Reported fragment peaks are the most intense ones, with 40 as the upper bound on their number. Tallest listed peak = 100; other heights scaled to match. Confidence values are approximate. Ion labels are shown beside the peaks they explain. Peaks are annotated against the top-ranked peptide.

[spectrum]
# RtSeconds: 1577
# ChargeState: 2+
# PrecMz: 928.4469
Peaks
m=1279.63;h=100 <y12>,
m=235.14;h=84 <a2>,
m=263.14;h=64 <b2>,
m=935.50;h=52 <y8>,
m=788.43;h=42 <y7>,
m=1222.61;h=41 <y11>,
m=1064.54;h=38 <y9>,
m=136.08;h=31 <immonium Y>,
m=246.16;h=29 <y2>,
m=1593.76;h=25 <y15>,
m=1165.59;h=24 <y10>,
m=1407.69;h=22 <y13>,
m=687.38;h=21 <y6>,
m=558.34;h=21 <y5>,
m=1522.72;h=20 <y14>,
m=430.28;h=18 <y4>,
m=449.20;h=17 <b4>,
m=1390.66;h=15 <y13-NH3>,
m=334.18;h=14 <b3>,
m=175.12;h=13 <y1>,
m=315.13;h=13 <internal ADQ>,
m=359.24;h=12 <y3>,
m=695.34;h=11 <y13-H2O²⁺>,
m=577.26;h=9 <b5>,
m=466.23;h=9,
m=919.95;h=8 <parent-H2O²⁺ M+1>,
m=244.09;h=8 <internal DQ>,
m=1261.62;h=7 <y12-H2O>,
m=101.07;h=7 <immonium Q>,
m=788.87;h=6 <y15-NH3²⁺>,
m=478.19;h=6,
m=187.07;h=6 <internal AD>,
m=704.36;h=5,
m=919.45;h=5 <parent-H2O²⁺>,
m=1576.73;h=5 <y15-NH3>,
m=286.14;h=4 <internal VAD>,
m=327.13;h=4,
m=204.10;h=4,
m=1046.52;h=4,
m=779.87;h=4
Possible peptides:
#1 YVADQGGTEFTEQAIAR - 0.99
PTMs: none | Elemental formula: C80H122N22O29 | Monoisotopic mass: 1854.8748 Da | Error: +2.4 ppm | Explained intensity: 96% | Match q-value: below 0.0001 | Species: Cellulophaga lytica | Precursor neutral mass: 1854.879 Da

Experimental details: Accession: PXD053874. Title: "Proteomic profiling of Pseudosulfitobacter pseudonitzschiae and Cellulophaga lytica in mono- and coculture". Species in the dataset: Cellulophaga lytica and Pseudosulfitobacter pseudonitzschiae. Cells harvested from RMAR agar plates, lysed in SDS/DTT buffer by sonication, digested using protein aggregation capture on microparticles; nano-LC (nLC1000) Orbitrap Exploris 480 data-dependent MS/MS, label-free quantification with MaxQuant. The sample: material: cells from agar colonies; medium: RMAR agar (1.2% agar). The protease used was trypsin. Mass spectrometer Orbitrap Exploris 480, fragmentation HCD.